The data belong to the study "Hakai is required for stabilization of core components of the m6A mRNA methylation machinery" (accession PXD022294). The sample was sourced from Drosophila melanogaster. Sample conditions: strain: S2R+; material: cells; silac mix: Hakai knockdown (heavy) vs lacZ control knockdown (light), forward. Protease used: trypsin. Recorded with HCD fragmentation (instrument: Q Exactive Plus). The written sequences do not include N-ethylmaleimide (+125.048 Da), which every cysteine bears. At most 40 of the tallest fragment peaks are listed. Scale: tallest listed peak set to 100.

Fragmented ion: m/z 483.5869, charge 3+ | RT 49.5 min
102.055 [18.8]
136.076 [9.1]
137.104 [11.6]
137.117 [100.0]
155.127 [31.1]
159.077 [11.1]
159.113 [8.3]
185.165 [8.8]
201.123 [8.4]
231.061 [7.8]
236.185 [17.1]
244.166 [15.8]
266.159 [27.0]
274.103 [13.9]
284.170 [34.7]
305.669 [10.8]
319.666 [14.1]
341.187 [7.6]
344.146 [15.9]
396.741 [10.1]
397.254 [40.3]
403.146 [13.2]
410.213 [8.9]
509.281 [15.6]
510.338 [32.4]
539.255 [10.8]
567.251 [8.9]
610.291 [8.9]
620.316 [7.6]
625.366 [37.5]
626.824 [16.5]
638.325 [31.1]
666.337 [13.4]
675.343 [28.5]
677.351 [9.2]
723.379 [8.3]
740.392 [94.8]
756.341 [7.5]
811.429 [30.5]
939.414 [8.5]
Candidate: VK(+8)TGDEADDLLEK(+8)
Estimated probability: 99%
Modified residues: a heavy SILAC label on K2 and a heavy SILAC label on K13
Mass error: +0.8 ppm
Bonds covered: 10 of 12
Protein: Nuclear pore complex protein Nup50 (Nup50, Q7K0D8)
Location: 546-558
Measured neutral mass: 1447.739 Da
Fragment ions: 102.055 [imm E]; 137.117 [y1-H2O]; 155.127 [y1]; 159.077 [TG internal]; 231.061 [DD internal]; 236.185 [b2]; 266.159 [y2-H2O]; 274.103 [TGD internal]; 284.170 [y2]; 319.666 [b6^2+]; 344.146 [DDL internal]; 397.254 [y3]; 403.146 [TGDE internal]; 410.213 [K(+8)TGD internal]; 509.281 [b5]; 510.338 [y4]; 620.316 [b6-H2O]; 625.366 [y5]; 638.325 [b6]; 666.337 [y12-H2O^2+]; 675.343 [y12^2+]; 740.392 [y6]; 811.429 [y7]; 939.414 [b9]